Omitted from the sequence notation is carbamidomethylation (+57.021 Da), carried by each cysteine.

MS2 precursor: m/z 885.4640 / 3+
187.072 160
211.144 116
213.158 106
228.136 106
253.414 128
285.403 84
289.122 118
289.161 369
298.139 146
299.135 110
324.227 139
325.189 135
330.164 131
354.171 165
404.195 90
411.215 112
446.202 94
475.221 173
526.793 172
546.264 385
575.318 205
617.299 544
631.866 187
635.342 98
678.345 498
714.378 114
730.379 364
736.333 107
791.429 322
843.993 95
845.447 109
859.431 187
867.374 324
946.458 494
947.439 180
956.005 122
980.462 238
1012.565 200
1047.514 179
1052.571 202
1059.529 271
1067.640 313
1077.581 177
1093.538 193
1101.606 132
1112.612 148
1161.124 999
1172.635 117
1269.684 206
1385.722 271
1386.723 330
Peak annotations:
  1161.124 y22++
  617.299 y6
  946.458 y9
  546.264 y5
  289.161 y2
  730.379 y7
  1386.723 b13 13C
  1385.722 b13
  1059.529 y10
  1269.684 y12
  1012.565 y19++
  859.431 y8
  1047.514 b9
  475.221 y4
  187.072 b2
  1112.612 y21++
  298.139 int PAE
  324.227 int LPL
  330.164 int LSE
  1172.635 y11
  211.144 int LP
  635.342 y12++
  404.195 y3
Leading candidate: DAFPAELFRPGALPLLSELAAADNR (prob. 0.99)
Modifications: none; Elemental formula: C120H188N32O36; Calculated monoisotopic mass: 2653.3864 Da; Explained intensity: 56%; Peptide ends: one end was not made by the enzyme; Order not fixed by the main ion series: D1-A2, A5-E6, L7-R9, P10-L13, N24-R25

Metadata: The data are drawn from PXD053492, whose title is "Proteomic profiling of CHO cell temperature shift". The biological source of the sample is Cricetulus griseus. Conditions of this sample: strain: CHO-K1 (monoclonal antibody producing); material: cells; medium: SFM-II; treatment: temperature shift to 31 °C. The proteins were cleaved with trypsin. Spectra were recorded on Orbitrap Eclipse using HCD fragmentation.